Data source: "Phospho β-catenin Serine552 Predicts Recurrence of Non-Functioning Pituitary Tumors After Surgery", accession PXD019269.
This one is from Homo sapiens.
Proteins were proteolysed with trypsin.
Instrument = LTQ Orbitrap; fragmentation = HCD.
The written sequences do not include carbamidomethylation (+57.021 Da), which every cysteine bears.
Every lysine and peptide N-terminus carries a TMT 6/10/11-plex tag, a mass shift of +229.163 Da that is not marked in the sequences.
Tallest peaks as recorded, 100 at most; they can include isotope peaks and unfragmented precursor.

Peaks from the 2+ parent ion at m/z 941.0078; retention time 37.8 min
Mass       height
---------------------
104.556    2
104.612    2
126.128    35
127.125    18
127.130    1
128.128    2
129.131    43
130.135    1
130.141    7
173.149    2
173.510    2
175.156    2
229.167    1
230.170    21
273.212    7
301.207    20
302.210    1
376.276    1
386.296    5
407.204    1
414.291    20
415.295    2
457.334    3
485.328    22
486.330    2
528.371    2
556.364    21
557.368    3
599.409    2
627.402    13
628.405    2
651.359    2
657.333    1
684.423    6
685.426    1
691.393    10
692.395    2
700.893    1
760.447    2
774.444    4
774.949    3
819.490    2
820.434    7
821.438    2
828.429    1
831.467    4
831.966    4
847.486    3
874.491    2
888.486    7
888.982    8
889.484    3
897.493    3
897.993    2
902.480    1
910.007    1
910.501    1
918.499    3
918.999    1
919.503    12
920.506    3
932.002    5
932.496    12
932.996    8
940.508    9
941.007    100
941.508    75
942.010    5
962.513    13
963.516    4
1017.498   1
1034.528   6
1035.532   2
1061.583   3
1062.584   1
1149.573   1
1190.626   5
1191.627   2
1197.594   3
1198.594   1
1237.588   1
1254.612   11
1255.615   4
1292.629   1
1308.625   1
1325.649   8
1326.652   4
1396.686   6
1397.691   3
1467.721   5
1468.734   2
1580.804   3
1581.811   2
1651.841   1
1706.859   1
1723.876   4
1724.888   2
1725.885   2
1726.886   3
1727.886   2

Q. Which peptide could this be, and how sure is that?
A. {"ALAAAGYDVEKNNS": 0.99}

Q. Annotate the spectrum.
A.
941.007,parent++
941.508,parent++ isotope
129.131,reporter ion
126.128,reporter ion
485.328,b3
230.170,cleaved tag
556.364,b4
414.291,b2
301.207,b1
127.125,reporter ion
962.513,b8
627.402,b5
932.496,parent-NH3++
919.503,y6
1254.612,y9
691.393,y4
932.996,parent-NH3++ isotope
1325.649,y10
888.982,b13++ isotope
130.141,reporter ion
273.212,a1
820.434,y5
888.486,b13++
684.423,b6
1396.686,y11
1034.528,y7
1467.721,y12
942.010,parent++ 2nd isotope
932.002,parent-H2O++
386.296,a2
1190.626,b10
774.444,b11++
831.467,b12++
831.966,b12++ isotope
963.516,b8 isotope
1326.652,y10 isotope
1255.615,y9 isotope
1061.583,b9
847.486,b7
1197.594,y8
1580.804,y13
920.506,y6 isotope
557.368,b4 isotope
889.484,b13++ 2nd isotope
457.334,a3
774.949,b11++ isotope
1397.691,y11 isotope
415.295,b2 isotope
819.490,a7
1468.734,y12 isotope
486.330,b3 isotope
628.405,b5 isotope
692.395,y4 isotope
1191.627,b10 isotope
599.409,a5
1035.532,y7 isotope
528.371,a4
821.438,y5 isotope
1581.811,y13 isotope
128.128,reporter ion
130.135,reporter ion
1237.588,y9-NH3
1308.625,y10-NH3
1062.584,b9 isotope
302.210,b1 isotope
685.426,b6 isotope
1017.498,y7-NH3
902.480,y6-NH3
127.130,reporter ion
1198.594,y8 isotope

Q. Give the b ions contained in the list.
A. b1, b2, b3, b4, b5, b6, b7, b8, b9, b10, b11, b12 and b13.